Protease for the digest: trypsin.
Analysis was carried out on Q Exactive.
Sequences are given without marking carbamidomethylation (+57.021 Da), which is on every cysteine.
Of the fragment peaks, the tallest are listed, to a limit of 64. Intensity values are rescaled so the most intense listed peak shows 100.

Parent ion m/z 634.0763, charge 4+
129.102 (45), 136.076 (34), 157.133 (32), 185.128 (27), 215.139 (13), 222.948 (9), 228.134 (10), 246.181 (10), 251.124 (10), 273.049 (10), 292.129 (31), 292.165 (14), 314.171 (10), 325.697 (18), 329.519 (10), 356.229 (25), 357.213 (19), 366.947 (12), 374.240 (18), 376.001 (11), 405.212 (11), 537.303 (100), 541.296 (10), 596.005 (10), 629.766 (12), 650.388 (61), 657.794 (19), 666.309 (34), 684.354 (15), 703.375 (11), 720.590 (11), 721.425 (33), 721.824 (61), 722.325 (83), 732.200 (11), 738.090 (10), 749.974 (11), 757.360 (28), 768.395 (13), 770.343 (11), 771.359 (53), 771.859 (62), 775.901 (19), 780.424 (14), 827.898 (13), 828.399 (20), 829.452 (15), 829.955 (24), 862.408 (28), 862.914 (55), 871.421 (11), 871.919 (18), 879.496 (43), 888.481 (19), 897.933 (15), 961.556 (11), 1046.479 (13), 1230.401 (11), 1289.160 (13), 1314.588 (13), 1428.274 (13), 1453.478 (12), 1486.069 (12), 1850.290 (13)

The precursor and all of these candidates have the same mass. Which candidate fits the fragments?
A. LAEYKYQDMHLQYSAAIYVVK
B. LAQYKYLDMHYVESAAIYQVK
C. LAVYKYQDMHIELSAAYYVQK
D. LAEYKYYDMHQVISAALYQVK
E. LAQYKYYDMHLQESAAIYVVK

Which one? D, LAEYKYYDMHQVISAALYQVK. The counts of b and y ions that match are 4 for A, 10 for B, 3 for C, 17 for D and 2 for E.

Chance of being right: 99%
Peak annotations: 129.102 = y1-H2O | 136.076 = immonium Y | 157.133 = a2 | 185.128 = b2 | 228.134 = internal QV | 246.181 = y2 | 292.129 = internal YQ | 292.165 = internal YK | 314.171 = b3 | 325.697 = y5 2+ | 356.229 = y3-H2O | 357.213 = y3-NH3 | 374.240 = y3 | 405.212 = internal LYQ | 537.303 = y4 | 650.388 = y5 | 657.794 = b10 2+ | 721.425 = y6 | 721.824 = b11 2+ | 722.325 = b11 2+ isotope | 768.395 = b6 | 771.359 = b12 2+ | 771.859 = b12 2+ isotope | 827.898 = b13 2+ | 828.399 = b13 2+ isotope | 862.408 = b14-H2O 2+ | 862.914 = b14-H2O 2+ isotope | 871.421 = b14 2+ | 871.919 = b14 2+ isotope | 879.496 = y8 | 897.933 = b15-H2O 2+ | 1046.479 = b8 | 1314.588 = b10